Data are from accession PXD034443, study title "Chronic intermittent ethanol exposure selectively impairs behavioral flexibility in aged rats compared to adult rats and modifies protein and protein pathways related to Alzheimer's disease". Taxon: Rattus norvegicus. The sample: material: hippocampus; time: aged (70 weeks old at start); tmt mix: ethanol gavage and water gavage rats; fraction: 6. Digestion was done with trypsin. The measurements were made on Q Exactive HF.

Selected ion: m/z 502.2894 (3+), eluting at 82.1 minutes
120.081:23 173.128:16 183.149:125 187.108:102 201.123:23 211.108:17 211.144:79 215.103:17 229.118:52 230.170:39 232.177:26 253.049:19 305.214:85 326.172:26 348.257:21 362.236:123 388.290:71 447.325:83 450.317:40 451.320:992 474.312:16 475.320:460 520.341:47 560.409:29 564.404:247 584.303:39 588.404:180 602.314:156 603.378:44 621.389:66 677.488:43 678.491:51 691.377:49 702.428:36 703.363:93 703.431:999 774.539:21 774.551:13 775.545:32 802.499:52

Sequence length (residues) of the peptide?
Peptide length = 8 residues.

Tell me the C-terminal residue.
Lysine (K).

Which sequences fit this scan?
[TMTpro]-GLLDVTC[Trioxidation]K[TMTpro] - high, 90%

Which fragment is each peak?
  173.128 VT-CO internal
  187.108 DV-CO internal
  201.123 VT internal
  215.103 DV internal
  229.118 LD internal
  253.049 TC[Trioxidation] internal
  305.214 tag ion
  362.236 b1
  447.325 a2
  451.320 y1
  475.320 b2
  560.409 a3
  584.303 y2-H2O
  588.404 b3
  602.314 y2
  703.363 y3
  703.431 b4
  802.499 b5

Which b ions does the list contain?
b1, b2, b3, b4 and b5.

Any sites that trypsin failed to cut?
None were missed.